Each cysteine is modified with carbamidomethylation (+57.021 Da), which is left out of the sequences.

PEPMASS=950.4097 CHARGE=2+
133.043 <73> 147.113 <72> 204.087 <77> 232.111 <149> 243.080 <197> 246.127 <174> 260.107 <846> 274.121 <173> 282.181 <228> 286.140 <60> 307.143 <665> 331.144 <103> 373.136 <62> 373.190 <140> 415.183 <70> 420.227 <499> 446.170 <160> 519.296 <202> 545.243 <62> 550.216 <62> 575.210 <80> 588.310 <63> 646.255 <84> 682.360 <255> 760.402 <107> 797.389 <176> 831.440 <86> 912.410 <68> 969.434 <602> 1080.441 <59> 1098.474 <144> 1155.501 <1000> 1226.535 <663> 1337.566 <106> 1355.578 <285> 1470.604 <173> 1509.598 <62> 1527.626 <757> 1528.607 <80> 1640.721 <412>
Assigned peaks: 147.113 (y1); 307.143 (y2); 420.227 (y3); 519.296 (y4); 682.360 (y5); 797.389 (y6); 912.410 (y7); 969.434 (y8); 1098.474 (y9); 1155.501 (y10); 1226.535 (y11); 1355.578 (y12); 1470.604 (y13); 1527.626 (y14); 1640.721 (y15); 260.107 (b2); 373.190 (b3); 545.243 (b5); 1337.566 (y12-H2O); 232.111 (a2); 246.127 (CL-CO internal); 274.121 (CL internal); 286.140 (LGD internal); 331.144 (CLG internal); 373.136 (GDEA internal); 415.183 (LGDE internal); 446.170 (CLGD internal); 133.043 (immonium C(cam))
Candidates, best first:
1) VCLGDEAGEGDDYVICK (confident)
Molecular formula: C78H122N20O31S2
Calculated mass: 1898.8026 Da
From protein: Ribosome assembly factor mrt4 (SMACR_02008, A0A8S8ZY77)
Location: 179-195
Neutral mass: 1898.805 Da
Order taken from the database: V1-C2

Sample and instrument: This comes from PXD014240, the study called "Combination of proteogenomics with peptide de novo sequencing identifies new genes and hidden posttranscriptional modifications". This sample is of Sordaria macrospora origin. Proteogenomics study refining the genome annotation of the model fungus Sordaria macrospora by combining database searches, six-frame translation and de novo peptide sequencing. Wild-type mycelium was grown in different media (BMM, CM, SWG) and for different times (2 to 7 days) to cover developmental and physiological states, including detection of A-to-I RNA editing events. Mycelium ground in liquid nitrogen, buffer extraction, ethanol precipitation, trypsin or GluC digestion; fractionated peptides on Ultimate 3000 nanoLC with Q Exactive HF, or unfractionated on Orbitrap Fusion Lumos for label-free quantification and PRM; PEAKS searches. Conditions of this sample: strain: R19027 (wild type); genotype: wild type; genome: PRJNA391581; material: mycelium; time: 7 days; medium: BMM liquid medium; method: trypsin digestion, pH 8. Protease: trypsin.